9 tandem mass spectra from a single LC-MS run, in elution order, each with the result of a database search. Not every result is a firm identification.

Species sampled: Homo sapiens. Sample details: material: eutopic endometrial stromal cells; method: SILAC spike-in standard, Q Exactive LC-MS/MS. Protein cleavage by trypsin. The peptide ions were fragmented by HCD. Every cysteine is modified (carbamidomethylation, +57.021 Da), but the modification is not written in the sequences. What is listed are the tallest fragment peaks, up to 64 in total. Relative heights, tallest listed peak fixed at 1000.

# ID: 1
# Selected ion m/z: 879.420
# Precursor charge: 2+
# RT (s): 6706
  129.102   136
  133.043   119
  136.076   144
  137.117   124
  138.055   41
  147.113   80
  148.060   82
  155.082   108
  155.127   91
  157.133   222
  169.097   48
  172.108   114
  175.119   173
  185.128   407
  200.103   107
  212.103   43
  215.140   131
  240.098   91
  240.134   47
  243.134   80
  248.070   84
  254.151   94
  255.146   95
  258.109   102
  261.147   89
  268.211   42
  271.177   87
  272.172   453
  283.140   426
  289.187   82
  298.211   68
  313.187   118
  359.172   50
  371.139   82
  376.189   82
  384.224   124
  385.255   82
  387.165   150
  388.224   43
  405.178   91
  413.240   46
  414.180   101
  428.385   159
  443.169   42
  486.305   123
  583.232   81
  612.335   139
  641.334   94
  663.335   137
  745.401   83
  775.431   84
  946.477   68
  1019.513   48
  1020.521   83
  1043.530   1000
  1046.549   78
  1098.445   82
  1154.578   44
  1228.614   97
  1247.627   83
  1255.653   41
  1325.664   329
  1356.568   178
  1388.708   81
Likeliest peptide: ALSCPGQPSNCVTIPR picked at isotope +1
Confidence: 0.90
Bond coverage: 10 of 15
Taxon: Homo sapiens
Precursor neutral mass: 1756.825 Da (M+1 peak)
Order taken from the database: A1-L2, S3-C4, G6-Q7, S9-N10, C11-V12
Ion assignments:
m/z 175.119: y1
m/z 272.172: y2
m/z 385.255: y3
m/z 486.305: y4
m/z 745.401: y6
m/z 946.477: y8
m/z 1043.530: y9
m/z 1228.614: y11
m/z 1325.664: y12
m/z 663.335: y12++
m/z 185.128: b2
m/z 255.146: y2-NH3
m/z 254.151: b3-H2O
m/z 414.180: b4-H2O
m/z 157.133: a2
m/z 155.082: int PG
m/z 215.140: int TI
m/z 248.070: int SC
m/z 283.140: int PGQ
m/z 443.169: int CPGQ
m/z 133.043: imm(C(cam))

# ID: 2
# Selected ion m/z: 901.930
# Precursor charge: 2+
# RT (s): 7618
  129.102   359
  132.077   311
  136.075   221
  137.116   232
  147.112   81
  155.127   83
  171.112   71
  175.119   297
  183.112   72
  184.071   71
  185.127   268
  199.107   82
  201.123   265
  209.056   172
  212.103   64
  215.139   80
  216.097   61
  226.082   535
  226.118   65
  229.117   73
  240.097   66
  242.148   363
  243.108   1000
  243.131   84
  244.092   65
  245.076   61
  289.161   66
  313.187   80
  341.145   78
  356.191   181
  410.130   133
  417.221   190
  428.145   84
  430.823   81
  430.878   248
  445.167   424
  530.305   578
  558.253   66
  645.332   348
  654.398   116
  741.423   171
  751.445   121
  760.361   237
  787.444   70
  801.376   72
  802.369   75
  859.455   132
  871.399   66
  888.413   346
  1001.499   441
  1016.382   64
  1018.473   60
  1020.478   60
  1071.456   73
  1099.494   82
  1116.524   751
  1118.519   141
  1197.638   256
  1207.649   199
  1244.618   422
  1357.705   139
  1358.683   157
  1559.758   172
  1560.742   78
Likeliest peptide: NQSDLKDLQDDIQNR picked at isotope +1
Confidence: 0.90
Bond coverage: 12 of 14
Taxon: Homo sapiens
Precursor neutral mass: 1801.845 Da (M+1 peak)
Order taken from the database: N1-Q2, S3-D4
Ion assignments:
m/z 175.119: y1
m/z 289.161: y2
m/z 417.221: y3
m/z 530.305: y4
m/z 645.332: y5
m/z 760.361: y6
m/z 888.413: y7
m/z 1001.499: y8
m/z 1116.524: y9
m/z 1244.618: y10
m/z 1357.705: y11
m/z 1559.758: y13
m/z 243.108: b2
m/z 445.167: b4
m/z 558.253: b5
m/z 801.376: b7
m/z 871.399: y7-NH3
m/z 1099.494: y9-NH3
m/z 226.082: b2-NH3
m/z 428.145: b4-NH3
m/z 201.123: int DL-CO
m/z 216.097: int QS
m/z 229.117: int DL
m/z 242.148: int LQ
m/z 244.092: int QD
m/z 356.191: int IQN

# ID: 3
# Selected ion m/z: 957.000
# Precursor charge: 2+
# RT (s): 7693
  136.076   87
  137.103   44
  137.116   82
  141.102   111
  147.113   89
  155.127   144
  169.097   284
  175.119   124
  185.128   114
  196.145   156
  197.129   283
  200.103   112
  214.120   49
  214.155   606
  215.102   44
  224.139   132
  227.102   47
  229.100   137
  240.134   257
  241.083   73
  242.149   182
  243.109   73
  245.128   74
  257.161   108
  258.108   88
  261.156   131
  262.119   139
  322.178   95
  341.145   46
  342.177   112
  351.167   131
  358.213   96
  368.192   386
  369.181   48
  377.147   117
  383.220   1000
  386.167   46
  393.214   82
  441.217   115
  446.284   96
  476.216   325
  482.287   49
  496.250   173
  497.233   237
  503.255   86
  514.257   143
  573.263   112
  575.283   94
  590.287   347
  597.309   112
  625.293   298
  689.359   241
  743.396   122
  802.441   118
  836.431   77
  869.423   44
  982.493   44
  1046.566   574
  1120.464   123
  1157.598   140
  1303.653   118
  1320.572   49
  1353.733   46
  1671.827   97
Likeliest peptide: QIPAAQEQPFIVSNQNK picked at isotope +1
Confidence: 0.65
Other candidates: QIPAAQ(+0.98)EQPFIVSNQNK, 0.25
Taxon: Homo sapiens
Precursor neutral mass: 1911.985 Da (M+1 peak)
Ion assignments, taking the likeliest candidate:
m/z 147.113: y1
m/z 261.156: y2
m/z 503.255: y4
m/z 590.287: y5
m/z 689.359: y6
m/z 802.441: y7
m/z 1046.566: y9
m/z 1303.653: y11
m/z 242.149: b2
m/z 573.263: y5-NH3
m/z 1157.598: y10-NH3
m/z 224.139: b2-H2O
m/z 322.178: b3-NH3
m/z 393.214: b4-NH3
m/z 214.155: a2
m/z 240.134: int PAA
m/z 358.213: int PFI
m/z 368.192: int PAAQ
m/z 386.167: int QEQ
m/z 497.233: int PAAQE
m/z 625.293: int PAAQEQ

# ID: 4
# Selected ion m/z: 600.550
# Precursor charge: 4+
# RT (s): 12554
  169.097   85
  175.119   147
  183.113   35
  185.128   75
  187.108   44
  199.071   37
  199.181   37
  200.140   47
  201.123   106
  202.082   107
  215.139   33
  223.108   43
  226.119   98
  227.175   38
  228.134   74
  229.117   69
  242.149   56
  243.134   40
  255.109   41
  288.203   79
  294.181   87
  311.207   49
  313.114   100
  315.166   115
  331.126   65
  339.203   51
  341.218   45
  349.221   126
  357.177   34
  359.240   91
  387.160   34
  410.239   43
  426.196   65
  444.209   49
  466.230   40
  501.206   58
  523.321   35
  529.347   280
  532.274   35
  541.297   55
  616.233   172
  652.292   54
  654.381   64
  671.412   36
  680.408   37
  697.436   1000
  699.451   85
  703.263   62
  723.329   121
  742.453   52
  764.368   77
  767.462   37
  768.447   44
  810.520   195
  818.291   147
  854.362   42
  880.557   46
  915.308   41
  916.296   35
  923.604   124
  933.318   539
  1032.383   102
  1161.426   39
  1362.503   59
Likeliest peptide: DRDNDSDDVESNLLLPAGIALR picked at isotope +1
Confidence: 0.85
Other candidates: DRDNDSDDVESN(+0.98)LLLPAGIALR, 0.05
Bond coverage: 16 of 21
Taxon: Homo sapiens
Precursor neutral mass: 2398.171 Da (M+1 peak)
Order taken from the database: D1-D3, S11-N12, P16-A17, G18-I19
Ion assignments, taking the likeliest candidate:
m/z 175.119: y1
m/z 288.203: y2
m/z 359.240: y3
m/z 529.347: y5
m/z 697.436: y7
m/z 349.221: y7++
m/z 810.520: y8
m/z 923.604: y9
m/z 387.160: b3
m/z 501.206: b4
m/z 616.233: b5
m/z 703.263: b6
m/z 818.291: b7
m/z 933.318: b8
m/z 1032.383: b9
m/z 1161.426: b10
m/z 1362.503: b12
m/z 680.408: y7-NH3
m/z 255.109: b2-NH3
m/z 915.308: b8-H2O
m/z 916.296: b8-NH3
m/z 169.097: int PA
m/z 185.128: int IA
m/z 199.181: int LL-CO
m/z 200.140: int NL-CO
m/z 201.123: int VE-CO
m/z 202.082: int SN
m/z 226.119: int PAG
m/z 227.175: int LL
m/z 228.134: int NL
m/z 229.117: int VE
m/z 242.149: int AGI
m/z 313.114: int ESN-H2O
m/z 315.166: int SNL
m/z 331.126: int ESN
m/z 339.203: int LPAG
m/z 341.218: int NLL
m/z 410.239: int PAGIA
m/z 444.209: int ESNL
m/z 523.321: int PAGIAL

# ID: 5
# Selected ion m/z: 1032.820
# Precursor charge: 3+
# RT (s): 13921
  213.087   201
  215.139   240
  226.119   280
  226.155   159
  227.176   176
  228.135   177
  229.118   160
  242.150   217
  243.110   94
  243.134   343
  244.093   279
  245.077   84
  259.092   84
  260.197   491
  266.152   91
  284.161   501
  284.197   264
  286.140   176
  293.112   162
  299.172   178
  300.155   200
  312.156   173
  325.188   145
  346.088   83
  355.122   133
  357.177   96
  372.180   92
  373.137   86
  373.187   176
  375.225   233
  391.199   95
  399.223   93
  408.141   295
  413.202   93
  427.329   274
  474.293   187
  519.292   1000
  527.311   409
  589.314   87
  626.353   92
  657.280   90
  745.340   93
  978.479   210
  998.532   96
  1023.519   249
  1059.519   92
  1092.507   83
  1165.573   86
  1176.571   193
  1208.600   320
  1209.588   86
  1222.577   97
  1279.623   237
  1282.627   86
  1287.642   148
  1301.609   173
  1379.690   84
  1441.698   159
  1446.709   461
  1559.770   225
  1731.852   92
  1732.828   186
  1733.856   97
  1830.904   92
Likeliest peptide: STLEENAYEDIVGDLPKENPYEDVDLK picked at isotope +1
Confidence: 0.75
Other candidates: STLEEN(+0.98)AYEDIVGDLPKENPYEDVDLK, 0.15
Taxon: Homo sapiens
Precursor neutral mass: 3095.438 Da (M+1 peak)
Ion assignments, taking the likeliest candidate:
m/z 260.197: y2
m/z 375.225: y3
m/z 474.293: y4
m/z 589.314: y5
m/z 978.479: y8
m/z 1092.507: y9
m/z 1446.709: y12
m/z 1559.770: y13
m/z 1731.852: y15
m/z 1830.904: y16
m/z 745.340: b7
m/z 284.161: b3-H2O
m/z 413.202: b4-H2O
m/z 657.280: b6-NH3
m/z 286.140: int GDL
m/z 372.180: int LEE
m/z 373.137: int EEN
m/z 408.141: int YED

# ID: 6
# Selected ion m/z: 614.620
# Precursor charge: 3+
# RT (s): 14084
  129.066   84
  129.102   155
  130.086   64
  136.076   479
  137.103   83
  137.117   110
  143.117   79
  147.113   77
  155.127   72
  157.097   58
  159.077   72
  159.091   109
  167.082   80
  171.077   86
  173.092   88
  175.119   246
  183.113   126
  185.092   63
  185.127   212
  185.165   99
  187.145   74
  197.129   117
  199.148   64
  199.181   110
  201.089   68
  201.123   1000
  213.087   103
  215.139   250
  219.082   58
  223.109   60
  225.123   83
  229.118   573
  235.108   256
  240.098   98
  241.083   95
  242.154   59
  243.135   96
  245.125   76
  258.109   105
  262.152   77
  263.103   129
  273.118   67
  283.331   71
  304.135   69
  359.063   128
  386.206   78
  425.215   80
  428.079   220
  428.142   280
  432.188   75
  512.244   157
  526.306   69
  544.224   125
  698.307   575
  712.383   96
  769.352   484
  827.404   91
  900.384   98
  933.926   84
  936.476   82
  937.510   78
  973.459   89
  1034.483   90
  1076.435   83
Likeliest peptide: DLLDAELTAMAGESYSR
Confidence: 0.99
Bond coverage: 8 of 16
Taxon: Homo sapiens
Precursor neutral mass: 1840.838 Da
Order taken from the database: D1-L2, L3-A9, G12-E13
Ion assignments:
m/z 175.119: y1
m/z 262.152: y2
m/z 425.215: y3
m/z 512.244: y4
m/z 698.307: y6
m/z 769.352: y7
m/z 900.384: y8
m/z 229.118: b2
m/z 245.125: y2-NH3
m/z 201.123: a2
m/z 129.066: int AG
m/z 173.092: int TA
m/z 187.145: int LT-CO
m/z 197.129: int LT-H2O
m/z 201.089: int AE
m/z 215.139: int LT
m/z 225.123: int EL-H2O
m/z 240.098: int AGE-H2O
m/z 243.135: int EL
m/z 258.109: int AGE
m/z 304.135: int TAM
m/z 136.076: imm(Y)

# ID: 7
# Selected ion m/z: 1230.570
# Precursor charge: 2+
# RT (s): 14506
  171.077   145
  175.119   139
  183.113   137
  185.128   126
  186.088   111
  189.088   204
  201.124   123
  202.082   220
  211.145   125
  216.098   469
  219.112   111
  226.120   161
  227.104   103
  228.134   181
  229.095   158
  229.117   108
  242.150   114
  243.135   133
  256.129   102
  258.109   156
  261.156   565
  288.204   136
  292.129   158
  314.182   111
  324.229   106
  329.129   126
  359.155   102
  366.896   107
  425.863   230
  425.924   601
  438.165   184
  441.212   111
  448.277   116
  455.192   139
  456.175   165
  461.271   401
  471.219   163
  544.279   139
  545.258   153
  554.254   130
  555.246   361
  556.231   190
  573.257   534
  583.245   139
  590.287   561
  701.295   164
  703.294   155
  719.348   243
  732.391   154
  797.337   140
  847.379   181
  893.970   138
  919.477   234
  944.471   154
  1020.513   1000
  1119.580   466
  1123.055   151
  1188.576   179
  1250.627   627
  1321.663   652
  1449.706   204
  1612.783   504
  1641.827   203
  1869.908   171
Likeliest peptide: TSTSNVEQYQAMVTSLEESLNK picked at isotope +1
Confidence: 0.85
Bond coverage: 12 of 21
Taxon: Homo sapiens
Precursor neutral mass: 2459.125 Da (M+1 peak)
Order taken from the database: T1-S2, T3-V6, E7-Q8, S15-L16, S19-L20, N21-K22
Ion assignments:
m/z 261.156: y2
m/z 461.271: y4
m/z 719.348: y6
m/z 919.477: y8
m/z 1020.513: y9
m/z 1119.580: y10
m/z 1250.627: y11
m/z 1321.663: y12
m/z 1449.706: y13
m/z 1612.783: y14
m/z 1869.908: y16
m/z 189.088: b2
m/z 590.287: b6
m/z 847.379: b8
m/z 171.077: b2-H2O
m/z 359.155: b4-H2O
m/z 573.257: b6-NH3
m/z 183.113: int VT-H2O
m/z 201.124: int VT
m/z 202.082: int SN
m/z 228.134: int LN
m/z 229.117: int VE
m/z 243.135: int LE
m/z 258.109: int EQ
m/z 292.129: int QY
m/z 471.219: int NVEQ

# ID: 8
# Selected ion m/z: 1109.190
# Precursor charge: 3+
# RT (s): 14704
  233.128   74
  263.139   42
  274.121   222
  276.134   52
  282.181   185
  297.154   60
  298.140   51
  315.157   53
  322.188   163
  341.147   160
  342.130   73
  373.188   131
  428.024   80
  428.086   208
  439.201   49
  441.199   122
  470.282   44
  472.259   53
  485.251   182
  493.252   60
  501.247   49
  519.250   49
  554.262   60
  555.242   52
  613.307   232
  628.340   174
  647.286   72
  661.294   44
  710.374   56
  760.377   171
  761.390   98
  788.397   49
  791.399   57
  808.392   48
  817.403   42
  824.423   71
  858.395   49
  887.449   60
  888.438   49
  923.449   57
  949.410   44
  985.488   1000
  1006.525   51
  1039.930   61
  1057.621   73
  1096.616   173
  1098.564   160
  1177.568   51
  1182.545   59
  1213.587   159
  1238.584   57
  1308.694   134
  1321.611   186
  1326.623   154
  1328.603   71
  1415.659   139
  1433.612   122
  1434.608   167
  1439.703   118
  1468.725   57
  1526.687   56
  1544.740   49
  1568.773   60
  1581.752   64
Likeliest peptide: VGLPDEVNPQQAESLGFQSDDLPQFQYFR picked at isotope +1
Confidence: 0.35
Other candidates: VGLPDEVNPQQAESLGFQ(+0.98)SDDLPQFQYFR, 0.25; VGLPDEVNPQQ(+0.98)AESLGFQSDDLPQFQYFR, 0.15; VGLPDEVNPQ(+0.98)QAESLGFQSDDLPQFQYFR, 0.10
Taxon: Homo sapiens
Precursor neutral mass: 3324.548 Da (M+1 peak)
Ion assignments, taking the likeliest candidate:
m/z 322.188: y2
m/z 485.251: y3
m/z 613.307: y4
m/z 760.377: y5
m/z 888.438: y6
m/z 985.488: y7
m/z 493.252: y7++
m/z 1098.564: y8
m/z 1213.587: y9
m/z 1328.603: y10
m/z 1415.659: y11
m/z 710.374: b7
m/z 824.423: b8
m/z 1177.568: b11
m/z 1526.687: y12-NH3
m/z 342.130: int PDE
m/z 373.188: int PQF
m/z 439.201: int FQY
m/z 441.199: int PDEV
m/z 501.247: int PQFQ
m/z 555.242: int PDEVN

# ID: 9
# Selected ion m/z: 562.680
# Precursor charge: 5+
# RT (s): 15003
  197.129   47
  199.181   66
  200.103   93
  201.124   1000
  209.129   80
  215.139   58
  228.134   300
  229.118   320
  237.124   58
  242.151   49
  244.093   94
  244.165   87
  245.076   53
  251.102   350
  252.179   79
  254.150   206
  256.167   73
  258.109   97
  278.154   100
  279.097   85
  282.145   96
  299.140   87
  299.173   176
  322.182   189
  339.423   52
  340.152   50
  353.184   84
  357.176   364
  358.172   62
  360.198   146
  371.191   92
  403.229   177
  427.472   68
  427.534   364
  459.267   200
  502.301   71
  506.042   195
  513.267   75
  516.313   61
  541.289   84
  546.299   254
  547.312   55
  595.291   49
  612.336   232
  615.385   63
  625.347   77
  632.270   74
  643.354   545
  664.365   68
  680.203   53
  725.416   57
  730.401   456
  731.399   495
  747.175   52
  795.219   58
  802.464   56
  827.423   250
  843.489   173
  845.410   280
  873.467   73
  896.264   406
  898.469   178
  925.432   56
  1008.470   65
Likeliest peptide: VEQIAAIAQELNELDYYDSPSVNAR picked at isotope +1
Confidence: 0.85
Bond coverage: 11 of 24
Taxon: Homo sapiens
Precursor neutral mass: 2808.364 Da (M+1 peak)
Order taken from the database: V1-E2, I4-A5, A8-Y16, D18-S19, N23-R25
Ion assignments:
m/z 360.198: y3
m/z 459.267: y4
m/z 546.299: y5
m/z 643.354: y6
m/z 322.182: y6++
m/z 845.410: y8
m/z 1008.470: y9
m/z 229.118: b2
m/z 357.176: b3
m/z 541.289: b5
m/z 612.336: b6
m/z 725.416: b7
m/z 625.347: y6-H2O
m/z 340.152: b3-NH3
m/z 201.124: a2
m/z 256.167: int IAA
m/z 353.184: int EQI-H2O
m/z 371.191: int EQI